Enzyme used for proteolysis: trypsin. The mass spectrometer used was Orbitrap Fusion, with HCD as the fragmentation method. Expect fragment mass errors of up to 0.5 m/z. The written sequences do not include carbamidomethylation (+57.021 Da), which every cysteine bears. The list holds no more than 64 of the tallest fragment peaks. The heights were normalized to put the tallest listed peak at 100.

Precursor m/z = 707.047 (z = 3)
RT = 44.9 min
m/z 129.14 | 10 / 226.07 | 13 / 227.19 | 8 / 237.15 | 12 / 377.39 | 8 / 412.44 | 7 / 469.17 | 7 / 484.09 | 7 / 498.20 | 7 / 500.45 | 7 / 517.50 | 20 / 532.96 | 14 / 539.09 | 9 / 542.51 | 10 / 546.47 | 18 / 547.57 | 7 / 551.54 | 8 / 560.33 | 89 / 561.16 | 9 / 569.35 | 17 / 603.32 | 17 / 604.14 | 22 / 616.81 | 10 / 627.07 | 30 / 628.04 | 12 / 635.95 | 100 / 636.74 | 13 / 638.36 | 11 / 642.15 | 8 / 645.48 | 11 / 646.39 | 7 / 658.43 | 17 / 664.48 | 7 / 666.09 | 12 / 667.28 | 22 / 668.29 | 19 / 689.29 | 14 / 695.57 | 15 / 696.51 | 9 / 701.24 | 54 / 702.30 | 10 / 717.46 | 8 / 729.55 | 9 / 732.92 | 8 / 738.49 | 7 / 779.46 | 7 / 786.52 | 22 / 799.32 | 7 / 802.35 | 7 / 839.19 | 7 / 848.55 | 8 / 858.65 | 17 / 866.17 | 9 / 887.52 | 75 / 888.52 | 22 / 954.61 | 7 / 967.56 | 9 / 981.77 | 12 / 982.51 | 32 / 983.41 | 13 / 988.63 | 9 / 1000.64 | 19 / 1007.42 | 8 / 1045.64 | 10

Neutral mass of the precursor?
Mass (neutral) 2118.119 Da, computed as (m/z − 1.00728) × 3.

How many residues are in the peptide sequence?
The peptide is 20 residues long.

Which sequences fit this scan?
RLAEVVGQEHLTGPDGALTR
Conf.: 99%

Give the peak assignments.
  560.33 b10 2+
  887.52 y9
  701.24 precursor-H2O 3+
  982.51 b9 or y19 2+
  667.28 b12 2+
  786.52 y8
  888.52 y9 isotope
  517.50 y5
  1000.64 y10
  569.35 b5 or y11 2+
  658.43 b12-H2O 2+
  129.14 a1
  616.81 b11 2+
  729.55 y7
  866.17 b17 2+
  551.54 b10-H2O 2+ or b5-H2O
  802.35 b15 2+
  954.61 a9
  500.45 y5-NH3

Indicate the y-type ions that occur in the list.
y5, y7, y8, y9 and y10.

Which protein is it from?
Replication-associated recombination protein A (rarA, A0A2N9AH29), residues 31 to 50; the same sequence is also encoded elsewhere (other genes: 1).

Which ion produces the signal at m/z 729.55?
The identity of the m/z 729.55 peak is y7: the last 7 residues (PDGALTR), charge 1+.

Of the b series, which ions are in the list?
b10, b11, b12, b15 and b17.